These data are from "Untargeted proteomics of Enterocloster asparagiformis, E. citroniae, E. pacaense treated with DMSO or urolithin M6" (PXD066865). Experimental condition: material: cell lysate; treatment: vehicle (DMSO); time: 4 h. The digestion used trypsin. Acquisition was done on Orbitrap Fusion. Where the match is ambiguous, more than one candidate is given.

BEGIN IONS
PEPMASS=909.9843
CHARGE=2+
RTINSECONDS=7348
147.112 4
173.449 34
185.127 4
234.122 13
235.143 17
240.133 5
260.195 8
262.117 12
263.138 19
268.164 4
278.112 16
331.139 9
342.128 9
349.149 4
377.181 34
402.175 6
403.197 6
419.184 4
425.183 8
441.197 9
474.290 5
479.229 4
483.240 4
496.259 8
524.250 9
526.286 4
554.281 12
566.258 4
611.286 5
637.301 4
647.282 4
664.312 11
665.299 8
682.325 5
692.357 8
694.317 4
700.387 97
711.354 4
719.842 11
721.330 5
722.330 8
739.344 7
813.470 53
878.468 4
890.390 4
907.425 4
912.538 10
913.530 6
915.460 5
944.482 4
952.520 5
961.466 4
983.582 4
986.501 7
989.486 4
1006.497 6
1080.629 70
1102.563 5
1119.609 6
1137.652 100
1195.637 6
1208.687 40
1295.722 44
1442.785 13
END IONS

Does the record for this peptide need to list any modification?
No, none to report.

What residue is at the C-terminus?
That is lysine (K).

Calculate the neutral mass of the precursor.
1817.954 Da, obtained as 2 × (m/z − 1.00728).

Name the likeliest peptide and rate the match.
{"VYNFSAGPAVLPEDVLK": "very strong, 99%"}

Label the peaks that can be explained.
147.112,y_1
234.122,int(NF-CO)
235.143,a_2
260.195,y_2
262.117,int(NF)
263.138,b_2
268.164,int(PAV)
278.112,int(YN)
331.139,int(NFS-H2O)
342.128,int(PED)
349.149,int(NFS)
377.181,b_3
425.183,int(YNF)
441.197,int(PEDV)
474.290,y_4
496.259,a_4
524.250,b_4
554.281,int(PEDVL)
611.286,b_5
664.312,b_6-H2O
665.299,b_6-NH3
682.325,b_6
700.387,y_6
721.330,b_7-H2O
739.344,b_7
813.470,y_7
890.390,b_9-NH3
907.425,b_9
912.538,y_8
983.582,y_9
1006.497,b_10
1080.629,y_10
1102.563,b_11-NH3
1137.652,y_11
1208.687,y_12
1295.722,y_13
1442.785,y_14

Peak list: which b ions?
b2, b3, b4, b5, b6, b7, b9 and b10.

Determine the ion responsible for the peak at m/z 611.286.
mz=611.286; ion=b_5; description=the first 5 residues (VYNFS), charge 1+